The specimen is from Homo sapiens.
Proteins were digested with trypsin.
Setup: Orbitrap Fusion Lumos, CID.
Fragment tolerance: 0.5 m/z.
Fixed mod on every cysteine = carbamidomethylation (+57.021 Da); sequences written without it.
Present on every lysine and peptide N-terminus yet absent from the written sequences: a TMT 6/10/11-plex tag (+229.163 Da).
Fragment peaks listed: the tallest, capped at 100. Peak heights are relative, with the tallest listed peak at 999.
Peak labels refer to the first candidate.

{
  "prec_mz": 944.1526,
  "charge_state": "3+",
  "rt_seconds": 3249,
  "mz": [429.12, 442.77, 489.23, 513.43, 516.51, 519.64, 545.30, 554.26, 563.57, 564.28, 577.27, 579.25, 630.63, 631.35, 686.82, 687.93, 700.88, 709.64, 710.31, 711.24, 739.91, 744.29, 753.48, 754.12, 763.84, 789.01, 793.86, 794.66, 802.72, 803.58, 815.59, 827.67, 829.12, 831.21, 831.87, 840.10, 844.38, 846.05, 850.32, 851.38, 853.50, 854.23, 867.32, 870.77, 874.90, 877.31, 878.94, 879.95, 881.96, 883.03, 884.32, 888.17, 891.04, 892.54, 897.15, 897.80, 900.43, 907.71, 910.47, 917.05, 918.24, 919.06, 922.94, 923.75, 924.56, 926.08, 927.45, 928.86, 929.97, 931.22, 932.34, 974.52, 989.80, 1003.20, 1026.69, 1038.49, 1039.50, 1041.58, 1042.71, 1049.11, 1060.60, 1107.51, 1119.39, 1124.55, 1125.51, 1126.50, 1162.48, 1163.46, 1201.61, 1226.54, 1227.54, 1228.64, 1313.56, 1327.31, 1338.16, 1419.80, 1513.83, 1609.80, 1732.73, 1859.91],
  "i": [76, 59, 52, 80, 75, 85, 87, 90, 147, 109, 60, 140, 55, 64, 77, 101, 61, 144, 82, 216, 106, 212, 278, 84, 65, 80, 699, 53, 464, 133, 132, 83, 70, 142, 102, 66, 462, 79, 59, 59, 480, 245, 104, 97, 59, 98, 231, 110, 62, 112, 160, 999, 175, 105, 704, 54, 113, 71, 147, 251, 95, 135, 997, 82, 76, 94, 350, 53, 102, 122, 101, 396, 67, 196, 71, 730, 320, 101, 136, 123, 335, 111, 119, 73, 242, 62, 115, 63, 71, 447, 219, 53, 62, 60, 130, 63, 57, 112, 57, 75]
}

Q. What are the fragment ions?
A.
ion	m/z
y3	564.28
y4	711.24
y7	1038.49
y8	1125.51
y9	1226.54
y15	1859.91
b4++	442.77
b7++	579.25
b9++	710.31
b10++	753.48
b11++	802.72
b12++	853.50
b13++	897.15
b15++	1003.20
b16++	1060.60
y8-H2O	1107.51
b11-H2O++	793.86
b13-H2O++	888.17
y19+++ or b12-H2O++	844.38
y7 isotope	1039.50
y8 isotope	1126.50
y9 isotope	1227.54

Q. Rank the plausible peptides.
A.
* AKPESVSTCSVTSPDDM(ox)STK 99%

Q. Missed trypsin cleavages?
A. No site was missed.

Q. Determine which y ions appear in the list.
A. y3, y4, y7, y8, y9 and y15.

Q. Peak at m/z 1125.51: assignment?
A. That's y8 at m/z 1125.51, in other words the last 8 residues (SPDDMSTK), charge 1+.